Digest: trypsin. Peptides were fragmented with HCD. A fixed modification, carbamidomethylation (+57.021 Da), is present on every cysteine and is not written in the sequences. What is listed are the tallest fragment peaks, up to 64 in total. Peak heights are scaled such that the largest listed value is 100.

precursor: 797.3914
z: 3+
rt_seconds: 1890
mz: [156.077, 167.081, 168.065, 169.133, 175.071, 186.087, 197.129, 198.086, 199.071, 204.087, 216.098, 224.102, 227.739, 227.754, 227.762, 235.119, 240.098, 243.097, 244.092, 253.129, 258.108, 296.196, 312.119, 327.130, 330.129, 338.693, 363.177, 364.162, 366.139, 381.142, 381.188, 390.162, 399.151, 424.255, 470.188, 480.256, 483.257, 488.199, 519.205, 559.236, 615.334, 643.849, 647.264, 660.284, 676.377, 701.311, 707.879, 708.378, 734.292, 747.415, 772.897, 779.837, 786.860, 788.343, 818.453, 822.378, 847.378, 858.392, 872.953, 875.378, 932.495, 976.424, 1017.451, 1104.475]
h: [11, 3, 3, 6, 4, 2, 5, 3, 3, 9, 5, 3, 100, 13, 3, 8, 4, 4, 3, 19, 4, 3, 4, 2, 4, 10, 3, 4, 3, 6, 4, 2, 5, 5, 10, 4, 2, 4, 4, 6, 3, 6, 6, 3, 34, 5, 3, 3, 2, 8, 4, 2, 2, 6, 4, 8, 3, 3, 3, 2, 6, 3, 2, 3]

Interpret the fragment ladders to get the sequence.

Neutral precursor mass: 2389.152 Da, from m/z 797.3914 at charge 3+.

The y series goes from the C-terminus, and its starting value is water plus a proton (19.018):
y1 156.077: +137.059 = H
y2 253.129: +97.052 = P
y3 381.188: +128.059 = Q
y4 480.256: +99.068 = V
y6 676.377: +196.121 = tentatively P + V, order unknown
y7 747.415: +71.038 = A
y8 818.453: +71.038 = A
y9 932.495: +114.042 = N
From the last y ion up to MH+: 1457.66 = a stretch that the mass alone does not identify

For the b series, read from the N-terminus and start from a proton (1.007):
b2 175.071: +174.064 = possibly S + S
b4 390.162: +215.091 = tentatively N + T, or Q + S, order unknown
b5 519.205: +129.043 = E
b6 647.264: +128.059 = Q
b7 734.292: +87.028 = S
b8 847.378: +113.086 = L/I
b9 976.424: +129.046 = E
b10 1104.475: +128.051 = Q

Joining the ladders at b 1104.475 and y 932.495: 354.20 = a stretch that the mass alone does not identify

The steps fix <174.064><215.091>EQSLEQ<354.20>NAA<196.121>VQPH, where a mass stands for residues that they leave open. Leu and Ile weigh the same, so both are written L.

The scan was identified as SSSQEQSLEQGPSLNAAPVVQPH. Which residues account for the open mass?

174.064 = SS (calculated 174.064)
215.091 = SQ (calculated 215.091)
354.20 = GPSL (calculated 354.190)
196.121 = PV (calculated 196.121)
Calculated mass 2389.151 Da; observed 2389.152 Da.

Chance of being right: 0.99
Peak identities: [(156.077, "y1"), (175.071, "b2"), (235.119, "y2-H2O"), (244.092, "b3-H2O"), (253.129, "y2"), (296.196, "internal-PVV"), (338.693, "y6++"), (363.177, "y3-H2O"), (364.162, "y3-NH3"), (381.188, "y3"), (390.162, "b4"), (424.255, "internal-PVVQ"), (480.256, "y4"), (483.257, "internal-PSLNA"), (519.205, "b5"), (615.334, "y12++"), (643.849, "y13++"), (647.264, "b6"), (676.377, "y6"), (707.879, "y14++"), (708.378, "y14++ M+1"), (734.292, "b7"), (747.415, "y7"), (818.453, "y8"), (847.378, "b8"), (932.495, "y9"), (976.424, "b9"), (1104.475, "b10")]